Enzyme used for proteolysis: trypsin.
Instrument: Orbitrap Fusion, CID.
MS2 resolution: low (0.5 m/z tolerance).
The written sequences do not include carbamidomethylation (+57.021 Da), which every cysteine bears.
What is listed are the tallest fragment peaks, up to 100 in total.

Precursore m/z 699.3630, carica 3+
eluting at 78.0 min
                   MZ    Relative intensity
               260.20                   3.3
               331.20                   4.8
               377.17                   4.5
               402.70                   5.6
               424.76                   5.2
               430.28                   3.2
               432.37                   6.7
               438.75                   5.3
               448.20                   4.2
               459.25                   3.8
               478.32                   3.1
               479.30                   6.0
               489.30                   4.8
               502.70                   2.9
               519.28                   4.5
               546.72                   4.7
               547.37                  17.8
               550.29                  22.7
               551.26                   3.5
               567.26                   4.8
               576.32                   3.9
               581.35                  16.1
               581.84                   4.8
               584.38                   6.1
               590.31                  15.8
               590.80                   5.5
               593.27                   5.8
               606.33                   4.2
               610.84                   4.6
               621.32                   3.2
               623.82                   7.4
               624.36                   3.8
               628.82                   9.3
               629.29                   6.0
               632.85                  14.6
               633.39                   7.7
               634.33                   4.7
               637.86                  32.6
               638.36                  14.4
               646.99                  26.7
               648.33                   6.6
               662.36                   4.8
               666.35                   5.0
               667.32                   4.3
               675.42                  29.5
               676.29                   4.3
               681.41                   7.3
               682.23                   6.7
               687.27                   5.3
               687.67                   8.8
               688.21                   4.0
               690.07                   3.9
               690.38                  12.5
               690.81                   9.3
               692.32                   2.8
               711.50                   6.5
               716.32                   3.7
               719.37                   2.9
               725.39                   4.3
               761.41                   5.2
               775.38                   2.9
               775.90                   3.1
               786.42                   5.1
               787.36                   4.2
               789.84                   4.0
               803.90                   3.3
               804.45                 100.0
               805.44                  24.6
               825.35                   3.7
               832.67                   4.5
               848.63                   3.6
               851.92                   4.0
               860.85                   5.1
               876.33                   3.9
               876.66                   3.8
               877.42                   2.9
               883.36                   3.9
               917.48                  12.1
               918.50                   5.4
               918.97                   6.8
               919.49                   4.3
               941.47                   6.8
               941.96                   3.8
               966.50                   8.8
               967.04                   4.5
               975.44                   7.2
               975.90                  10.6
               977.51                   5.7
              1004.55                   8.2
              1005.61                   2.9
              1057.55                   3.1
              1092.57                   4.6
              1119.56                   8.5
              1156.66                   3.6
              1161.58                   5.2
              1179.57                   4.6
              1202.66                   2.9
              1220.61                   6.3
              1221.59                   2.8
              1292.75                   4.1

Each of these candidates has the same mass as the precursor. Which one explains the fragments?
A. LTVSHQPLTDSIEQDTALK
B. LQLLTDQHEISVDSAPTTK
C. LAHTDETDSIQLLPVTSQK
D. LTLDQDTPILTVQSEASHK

A - LTVSHQPLTDSIEQDTALK. Per candidate, the matched b and y ions number 35 for A, 2 for B, 6 for C and 5 for D.

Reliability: 0.99
Assigned peaks: 804.45 -> y7, 637.86 -> b12-H2O++, 675.42 -> y6, 646.99 -> b12++, 805.44 -> y7 isotope, 547.37 -> y5, 581.35 -> b11-H2O++, 590.31 -> b11++, 917.48 -> y8, 975.90 -> b18++, 966.50 -> b18-H2O++, 1119.56 -> y10, 1004.55 -> y9, 918.97 -> b17++, 941.47 -> y17++, 432.37 -> y4, 648.33 -> b6-H2O, 1220.61 -> y11, 977.51 -> b9, 918.50 -> y8 isotope, 786.42 -> y7-H2O, 666.35 -> b6, 331.20 -> y3, 489.30 -> b9++, 610.84 -> y11++, 1092.57 -> b10, 1179.57 -> b11, 676.29 -> y6 isotope, 1292.75 -> b12, 260.20 -> y2, 1005.61 -> y9 isotope, 775.38 -> b14++, 1221.59 -> y11 isotope